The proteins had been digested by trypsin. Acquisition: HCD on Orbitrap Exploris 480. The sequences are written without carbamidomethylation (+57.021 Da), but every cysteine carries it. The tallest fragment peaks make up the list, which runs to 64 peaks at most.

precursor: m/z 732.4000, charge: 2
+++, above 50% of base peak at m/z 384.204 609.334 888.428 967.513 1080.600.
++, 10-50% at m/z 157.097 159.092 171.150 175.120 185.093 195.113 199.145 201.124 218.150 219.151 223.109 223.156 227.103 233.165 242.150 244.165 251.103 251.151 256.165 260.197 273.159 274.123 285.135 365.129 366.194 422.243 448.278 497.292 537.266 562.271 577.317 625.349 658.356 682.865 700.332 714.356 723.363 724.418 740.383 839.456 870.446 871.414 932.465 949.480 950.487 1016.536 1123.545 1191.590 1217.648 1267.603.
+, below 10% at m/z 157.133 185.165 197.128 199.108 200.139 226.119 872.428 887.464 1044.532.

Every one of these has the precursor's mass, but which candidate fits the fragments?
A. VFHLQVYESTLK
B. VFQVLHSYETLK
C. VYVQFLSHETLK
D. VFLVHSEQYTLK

A - VFHLQVYESTLK.

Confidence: 99%
Peak identities:
260.20 → y2
448.28 → y4
577.32 → y5
740.38 → y6
839.46 → y7
967.51 → y8
1080.60 → y9
1217.65 → y10
609.33 → y10^2+
682.87 → y11^2+
384.20 → b3
497.29 → b4
625.35 → b5
724.42 → b6
887.46 → b7
1016.54 → b8
723.36 → y6-NH3
950.49 → y8-NH3
366.19 → b3-H2O
870.45 → b7-NH3
219.15 → a2
223.16 → int(HL-CO)
242.15 → int(LQ)
251.15 → int(HL)
285.14 → int(FH)